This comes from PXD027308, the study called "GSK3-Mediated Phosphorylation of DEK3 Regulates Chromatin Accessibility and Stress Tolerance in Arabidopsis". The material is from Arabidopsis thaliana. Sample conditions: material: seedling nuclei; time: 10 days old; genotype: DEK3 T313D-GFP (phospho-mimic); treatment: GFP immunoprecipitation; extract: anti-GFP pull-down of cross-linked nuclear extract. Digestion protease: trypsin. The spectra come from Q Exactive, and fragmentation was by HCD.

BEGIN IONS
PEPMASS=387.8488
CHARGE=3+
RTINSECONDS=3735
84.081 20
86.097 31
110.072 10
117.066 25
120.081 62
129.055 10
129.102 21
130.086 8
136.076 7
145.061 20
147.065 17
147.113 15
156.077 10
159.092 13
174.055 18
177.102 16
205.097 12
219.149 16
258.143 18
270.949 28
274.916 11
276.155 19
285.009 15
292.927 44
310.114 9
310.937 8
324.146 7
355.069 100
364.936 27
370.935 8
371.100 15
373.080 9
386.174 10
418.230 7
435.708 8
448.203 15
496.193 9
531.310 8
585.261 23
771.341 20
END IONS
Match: SGFVWHGDEK
Estimated probability: 99%
Mods: none | Elemental formula: C53H72N14O16 | Error: -0.4 ppm | Explained intensity: 43% | Backbone bonds with an ion: 7 of 9 | Precursor neutral mass: 1160.525 Da | Specificity: one end was not made by the enzyme | Residues whose order the peaks leave open: S1-G2, G7-D8
Fragment matches: 84.081 -> imm K-NH3; 110.072 -> imm H; 117.066 -> a2; 120.081 -> imm F; 129.102 -> y1-H2O; 130.086 -> y1-NH3; 145.061 -> b2; 147.113 -> y1; 159.092 -> imm W; 258.143 -> y2-H2O; 276.155 -> y2; 310.114 -> int. HGD; 386.174 -> y6 2+; 435.708 -> y7 2+; 448.203 -> y4; 496.193 -> int. WHGD; 585.261 -> y5; 771.341 -> y6